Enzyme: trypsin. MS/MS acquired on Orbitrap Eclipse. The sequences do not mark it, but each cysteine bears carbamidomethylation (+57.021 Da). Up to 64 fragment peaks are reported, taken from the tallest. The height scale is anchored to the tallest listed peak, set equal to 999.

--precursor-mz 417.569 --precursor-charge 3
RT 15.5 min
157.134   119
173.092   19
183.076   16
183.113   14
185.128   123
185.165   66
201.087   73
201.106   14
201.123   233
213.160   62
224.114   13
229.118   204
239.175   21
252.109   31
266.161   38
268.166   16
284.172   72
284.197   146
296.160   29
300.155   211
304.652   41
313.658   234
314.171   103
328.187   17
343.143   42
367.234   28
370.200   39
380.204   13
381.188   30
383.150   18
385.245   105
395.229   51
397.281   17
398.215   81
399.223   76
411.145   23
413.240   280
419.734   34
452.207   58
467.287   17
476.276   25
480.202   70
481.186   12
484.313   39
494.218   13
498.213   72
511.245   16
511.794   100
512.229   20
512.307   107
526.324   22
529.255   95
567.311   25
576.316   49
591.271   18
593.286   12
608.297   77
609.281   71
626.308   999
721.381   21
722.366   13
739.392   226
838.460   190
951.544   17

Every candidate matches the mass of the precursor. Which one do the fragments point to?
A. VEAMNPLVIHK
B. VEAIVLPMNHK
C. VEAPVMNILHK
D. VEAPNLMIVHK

Choose B, VEAIVLPMNHK.

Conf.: 99%
What each peak is:
157.134  int(AI-CO)
173.092  int(EA-CO)
183.076  int(EA-H2O)
185.128  int(AI)
185.165  int(IV-CO)
201.087  int(EA)
201.123  a2
213.160  int(IV)
224.114  int(NH-CO)
229.118  b2
252.109  int(NH)
266.161  y2-H2O
284.172  y2
284.197  int(AIV)
296.160  int(EAI-H2O)
300.155  b3
313.658  y5++
314.171  int(EAI)
343.143  int(PMN)
370.200  y6++
380.204  y3-H2O
381.188  y3-NH3
383.150  int(MNH)
385.245  a4
395.229  b4-H2O
397.281  int(AIVL)
398.215  y3
413.240  b4
419.734  y7++
476.276  y8++
480.202  int(PMNH)
484.313  a5
511.245  y4-H2O
511.794  y9++
512.229  y4-NH3
512.307  b5
529.255  y4
567.311  y10-H2O++
576.316  y10++
609.281  y5-NH3
626.308  y5
722.366  y6-NH3
739.392  y6
838.460  y7
951.544  y8